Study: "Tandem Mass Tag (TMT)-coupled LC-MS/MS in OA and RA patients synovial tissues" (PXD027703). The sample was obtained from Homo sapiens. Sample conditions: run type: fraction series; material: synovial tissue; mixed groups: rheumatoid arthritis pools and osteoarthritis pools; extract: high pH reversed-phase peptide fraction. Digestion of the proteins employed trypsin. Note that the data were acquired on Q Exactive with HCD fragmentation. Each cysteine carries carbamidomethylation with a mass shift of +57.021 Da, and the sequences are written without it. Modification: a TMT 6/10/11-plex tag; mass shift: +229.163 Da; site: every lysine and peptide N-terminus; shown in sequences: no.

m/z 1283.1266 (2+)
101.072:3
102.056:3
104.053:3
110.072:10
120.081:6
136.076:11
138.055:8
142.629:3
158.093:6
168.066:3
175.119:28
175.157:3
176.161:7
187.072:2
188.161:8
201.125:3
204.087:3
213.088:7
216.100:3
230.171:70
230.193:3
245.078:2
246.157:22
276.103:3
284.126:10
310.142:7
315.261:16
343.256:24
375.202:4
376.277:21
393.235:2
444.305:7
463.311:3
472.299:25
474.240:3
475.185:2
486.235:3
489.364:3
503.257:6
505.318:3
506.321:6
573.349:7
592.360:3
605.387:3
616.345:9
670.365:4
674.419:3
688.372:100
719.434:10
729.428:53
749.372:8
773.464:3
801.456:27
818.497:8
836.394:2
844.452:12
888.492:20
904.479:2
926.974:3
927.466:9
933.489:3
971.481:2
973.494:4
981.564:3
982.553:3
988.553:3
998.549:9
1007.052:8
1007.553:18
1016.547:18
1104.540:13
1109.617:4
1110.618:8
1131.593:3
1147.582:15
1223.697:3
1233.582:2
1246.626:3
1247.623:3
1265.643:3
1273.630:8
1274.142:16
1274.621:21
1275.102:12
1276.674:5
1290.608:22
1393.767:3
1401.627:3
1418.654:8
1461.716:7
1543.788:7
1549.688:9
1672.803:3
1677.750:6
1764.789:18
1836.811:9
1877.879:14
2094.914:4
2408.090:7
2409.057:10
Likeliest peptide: LETDISQMQGEMEDILQEAR [99%]
Modifications: only the fixed ones
Elemental formula: C103[13C]4H178N27[15N]O40S2
Monoisotopic mass: 2564.2301 Da
Precursor error: +3.3 ppm
Share of listed intensity explained: 67%
Protein match: Myosin-2 (MYH2, Q9UKX2)
Location: 1736-1755
Organism: Homo sapiens
Neutral mass: 2564.239 Da
Identified fragments:
101.072	imm Q
102.056	imm E
104.053	imm M
158.093	y_1-NH3
175.119	y_1
187.072	GE internal
201.125	IS internal
216.100	SQ internal
230.171	tag ion
245.078	ED internal
246.157	y_2
315.261	a_1
343.256	b_1
375.202	y_3
444.305	a_2
472.299	b_2
486.235	y_4-NH3
503.257	y_4
573.349	b_3
616.345	y_5
670.365	b_4-H2O
688.372	b_4
729.428	y_6
773.464	a_5
801.456	b_5
844.452	y_7
888.492	b_6
973.494	y_8
988.553	a_7
998.549	b_7-H2O
1016.547	b_7
1104.540	y_9
1147.582	b_8
1233.582	y_10
1274.621	precursor-NH3^2+
1290.608	y_11
1401.627	y_12-NH3
1418.654	y_12
1461.716	b_11
1549.688	y_13
1677.750	y_14
1764.789	y_15
1836.811	b_14
1877.879	y_16